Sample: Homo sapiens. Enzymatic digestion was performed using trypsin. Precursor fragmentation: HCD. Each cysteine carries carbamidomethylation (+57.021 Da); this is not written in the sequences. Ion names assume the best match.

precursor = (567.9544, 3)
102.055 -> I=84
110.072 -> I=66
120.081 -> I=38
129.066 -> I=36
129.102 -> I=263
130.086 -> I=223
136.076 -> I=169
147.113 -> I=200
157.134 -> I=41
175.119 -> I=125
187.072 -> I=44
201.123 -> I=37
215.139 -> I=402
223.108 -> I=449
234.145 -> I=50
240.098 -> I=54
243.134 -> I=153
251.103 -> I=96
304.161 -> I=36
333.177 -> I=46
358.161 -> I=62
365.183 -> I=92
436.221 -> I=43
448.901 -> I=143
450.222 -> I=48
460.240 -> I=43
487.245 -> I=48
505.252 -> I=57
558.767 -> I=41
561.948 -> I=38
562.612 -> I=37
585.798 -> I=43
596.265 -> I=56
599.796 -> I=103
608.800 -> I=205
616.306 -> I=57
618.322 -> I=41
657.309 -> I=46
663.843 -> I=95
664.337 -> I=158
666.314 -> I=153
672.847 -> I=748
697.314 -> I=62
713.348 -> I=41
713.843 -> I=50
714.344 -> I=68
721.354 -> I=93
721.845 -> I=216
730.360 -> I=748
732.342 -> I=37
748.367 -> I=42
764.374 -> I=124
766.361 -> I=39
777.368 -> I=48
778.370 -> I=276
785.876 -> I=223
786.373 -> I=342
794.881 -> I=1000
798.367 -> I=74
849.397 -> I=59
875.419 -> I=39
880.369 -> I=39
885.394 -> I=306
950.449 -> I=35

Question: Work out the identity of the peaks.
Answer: 147.113 is y1 +K | 333.177 is y3 +GE | 618.322 is y5 +RE | 875.419 is y7 +QE | 616.306 is y10++ +RAE | 672.847 is y11++ +I | 448.901 is y11+++ | 730.360 is y12++ +D | 487.245 is y12+++ | 794.881 is y13++ +E | 243.134 is b2 +IE | 358.161 is b3 +D | 713.843 is b12++ | 778.370 is b13++ +E | 129.102 is y1-H2O | 130.086 is y1-NH3 | 365.183 is y6-H2O++ | 663.843 is y11-H2O++ | 664.337 is y11-NH3++ | 721.354 is y12-H2O++ | 721.845 is y12-NH3++ | 785.876 is y13-H2O++ | 786.373 is y13-NH3++ | 215.139 is a2 | 561.948 is prec-H2O+++ | 187.072 is int(EG) | 102.055 is imm. E | 714.344 is b12++ iso1

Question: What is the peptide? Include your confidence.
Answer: IEDIRAEQEREGEK 99%